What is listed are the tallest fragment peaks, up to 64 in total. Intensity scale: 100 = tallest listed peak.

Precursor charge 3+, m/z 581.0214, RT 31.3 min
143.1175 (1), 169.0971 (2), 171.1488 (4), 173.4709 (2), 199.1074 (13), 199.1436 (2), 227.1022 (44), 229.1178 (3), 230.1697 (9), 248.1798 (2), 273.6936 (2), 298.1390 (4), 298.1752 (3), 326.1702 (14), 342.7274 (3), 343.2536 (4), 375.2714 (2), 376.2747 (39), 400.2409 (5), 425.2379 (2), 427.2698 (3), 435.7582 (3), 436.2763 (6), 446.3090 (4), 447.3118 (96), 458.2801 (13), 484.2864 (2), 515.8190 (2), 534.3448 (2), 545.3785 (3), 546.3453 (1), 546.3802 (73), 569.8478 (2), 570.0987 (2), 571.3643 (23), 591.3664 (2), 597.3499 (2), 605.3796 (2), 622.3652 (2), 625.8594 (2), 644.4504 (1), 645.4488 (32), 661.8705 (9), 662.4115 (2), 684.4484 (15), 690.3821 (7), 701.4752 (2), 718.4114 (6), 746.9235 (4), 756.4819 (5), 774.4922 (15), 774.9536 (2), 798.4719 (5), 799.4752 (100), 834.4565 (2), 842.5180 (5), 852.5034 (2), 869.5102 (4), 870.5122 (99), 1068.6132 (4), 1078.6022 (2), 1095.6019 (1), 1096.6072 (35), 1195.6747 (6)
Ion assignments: int AP 169.0971; int VV-CO 171.1488; int PE-CO 199.1074; int VV 199.1436; int PE 227.1022; int DL 229.1178; intact tag 230.1697; y3++ 273.6936; int APE 298.1390; int PEV 326.1702; b1+ 343.2536; y1+ 376.2747; int PEVV 425.2379; y6-H2O++ 427.2698; y6++ 436.2763; y2+ 447.3118; b2+ 458.2801; y3+ 546.3802; b3+ 571.3643; y4+ 645.4488; b4+ 684.4484; y5-H2O+ 756.4819; y5+ 774.4922; b5+ 799.4752; a6+ 842.5180; b6-H2O+ 852.5034; b6+ 870.5122; a8+ 1068.6132; b8-H2O+ 1078.6022; b8+ 1096.6072; b9+ 1195.6747
Leading candidate: [+229.1629]-IDLLDAPEVVAK[+229.1629] [almost certain, 99%]
Modified residues: a TMT 6/10/11-plex tag on the N-terminus and a TMT 6/10/11-plex tag on K12 | Monoisotopic mass: 1740.0439 Da | Precursor error: -0.9 ppm | Explained intensity: 88% | Backbone bonds with an ion: 11 of 11 | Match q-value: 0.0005 | From protein: Tyrosine--tRNA ligase (CTHT_0045260, G0S9B8) | Residues: 232-243 | Taxon: Chaetomium thermophilum

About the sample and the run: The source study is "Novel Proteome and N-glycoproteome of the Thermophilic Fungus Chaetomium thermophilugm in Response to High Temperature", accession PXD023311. Derived from Thermochaetoides thermophila. Recorded for this sample: strain: CGMCC 3.17990; material: mycelium; medium: CCM medium; time: 3 days growth; temperature: 30, 50 and 55 °C mixed in one TMT set; fraction: 16. Peptides were produced with trypsin as the protease. Note that the data were acquired on Q Exactive Plus with HCD fragmentation.